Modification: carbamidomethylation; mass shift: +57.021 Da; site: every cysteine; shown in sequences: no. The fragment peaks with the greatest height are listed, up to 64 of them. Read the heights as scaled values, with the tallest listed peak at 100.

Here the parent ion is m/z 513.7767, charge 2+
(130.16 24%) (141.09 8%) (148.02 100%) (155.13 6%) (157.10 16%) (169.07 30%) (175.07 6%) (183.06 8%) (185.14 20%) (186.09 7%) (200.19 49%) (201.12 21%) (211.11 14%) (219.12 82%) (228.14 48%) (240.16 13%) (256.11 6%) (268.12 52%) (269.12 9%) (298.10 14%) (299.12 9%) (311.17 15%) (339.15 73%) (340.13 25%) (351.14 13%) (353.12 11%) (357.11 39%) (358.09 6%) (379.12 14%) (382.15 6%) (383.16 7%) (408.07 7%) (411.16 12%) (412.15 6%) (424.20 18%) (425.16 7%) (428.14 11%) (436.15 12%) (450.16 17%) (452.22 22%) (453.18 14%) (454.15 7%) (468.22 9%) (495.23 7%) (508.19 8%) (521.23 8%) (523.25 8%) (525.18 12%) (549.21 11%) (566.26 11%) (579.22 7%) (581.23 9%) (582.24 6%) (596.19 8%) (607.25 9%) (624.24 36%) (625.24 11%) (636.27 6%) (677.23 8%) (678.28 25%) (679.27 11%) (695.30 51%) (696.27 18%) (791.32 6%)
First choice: NLEPAVALAE
Conf.: 99%
Modified residues: none
Formula: C45H75N11O16
Calculated mass: 1025.5393 Da
Mass error: -0.5 ppm
Backbone bonds with an ion: 8 of 9
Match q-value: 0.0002
Protein's organism: Trichodesmium erythraeum
Neutral mass: 1025.539 Da
What each peak is:
148.02,y1
200.19,a2
211.11,b2-NH3
219.12,y2
228.14,b2
339.15,b3-H2O
357.11,b3
358.09,b3 iso1
436.15,b4-H2O
454.15,b4
508.19,b5-NH3
525.18,b5
607.25,b6-NH3
624.24,b6
625.24,b6 iso1
677.23,b7-H2O
678.28,b7-NH3
679.27,b7-NH3 iso1
695.30,b7
696.27,b7 iso1
791.32,b8-NH3

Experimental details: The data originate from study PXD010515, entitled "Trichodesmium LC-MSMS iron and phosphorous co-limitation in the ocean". Sample: Trichodesmium erythraeum IMS101. Proteins were cut into peptides with trypsin. Acquired on Orbitrap Fusion. Expect fragment mass errors of up to 0.5 m/z.